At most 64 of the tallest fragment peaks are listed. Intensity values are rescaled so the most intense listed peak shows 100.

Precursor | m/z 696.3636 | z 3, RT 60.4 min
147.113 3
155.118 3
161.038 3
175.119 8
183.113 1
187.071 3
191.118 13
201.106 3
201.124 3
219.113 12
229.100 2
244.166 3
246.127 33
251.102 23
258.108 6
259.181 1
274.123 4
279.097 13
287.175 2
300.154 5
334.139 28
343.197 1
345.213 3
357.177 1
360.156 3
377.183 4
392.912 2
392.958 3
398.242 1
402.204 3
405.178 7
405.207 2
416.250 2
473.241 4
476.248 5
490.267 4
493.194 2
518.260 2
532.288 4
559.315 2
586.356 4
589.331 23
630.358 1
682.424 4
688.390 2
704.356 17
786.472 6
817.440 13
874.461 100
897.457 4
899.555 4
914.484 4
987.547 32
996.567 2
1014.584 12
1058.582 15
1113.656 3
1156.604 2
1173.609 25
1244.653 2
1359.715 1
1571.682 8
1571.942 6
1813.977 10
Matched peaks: y1 at 175.12 | y4 at 532.29 | y5 at 688.39 | y6 at 817.44 | y7 at 914.48 | y9 at 1156.60 | y16 at 1813.98 | b2 at 274.12 | b11 at 1173.61 | y7-17 at 897.46 | a2 at 246.13
Matches:
  C[Carbamidomethyl]ISSGLLTVLEPERPYPR - 0.70

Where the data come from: organism=Schistosoma mansoni. Experimental condition: material: esophageal fragment; time: adult, 45 days after mouse infection. Peptides were produced with trypsin as the protease.